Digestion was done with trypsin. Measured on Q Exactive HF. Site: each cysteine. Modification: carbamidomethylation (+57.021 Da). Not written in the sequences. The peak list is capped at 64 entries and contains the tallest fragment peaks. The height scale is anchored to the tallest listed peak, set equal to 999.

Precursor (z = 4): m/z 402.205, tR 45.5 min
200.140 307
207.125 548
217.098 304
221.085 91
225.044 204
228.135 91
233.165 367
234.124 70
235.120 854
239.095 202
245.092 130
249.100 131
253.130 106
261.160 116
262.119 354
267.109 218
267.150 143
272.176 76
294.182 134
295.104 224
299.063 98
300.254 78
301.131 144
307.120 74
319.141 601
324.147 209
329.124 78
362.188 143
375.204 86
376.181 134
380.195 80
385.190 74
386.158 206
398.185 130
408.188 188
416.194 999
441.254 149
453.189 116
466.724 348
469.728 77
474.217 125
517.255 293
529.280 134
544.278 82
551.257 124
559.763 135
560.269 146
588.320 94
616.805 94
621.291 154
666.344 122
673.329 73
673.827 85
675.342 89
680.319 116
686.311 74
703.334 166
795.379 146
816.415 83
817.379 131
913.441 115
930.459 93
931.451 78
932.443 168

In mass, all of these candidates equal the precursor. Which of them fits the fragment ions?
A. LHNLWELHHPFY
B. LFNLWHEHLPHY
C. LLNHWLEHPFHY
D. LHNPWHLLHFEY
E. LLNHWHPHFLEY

Answer: B
Ion matches (b and y): 0 for A, 11 for B, 1 for C, 0 for D and 0 for E.

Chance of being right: 99%
Marked peaks: 233.165 -> a2, 261.160 -> b2, 301.131 -> y2-H2O, 319.141 -> y2, 375.204 -> b3, 380.195 -> internal EHL, 398.185 -> y3-H2O, 416.194 -> y3, 453.189 -> internal WHE, 466.724 -> y7++, 517.255 -> internal HEHL, 529.280 -> y4, 559.763 -> y8++, 560.269 -> y8++ 13C, 666.344 -> y5, 673.329 -> y10++, 673.827 -> y10++ 13C, 795.379 -> y6, 932.443 -> y7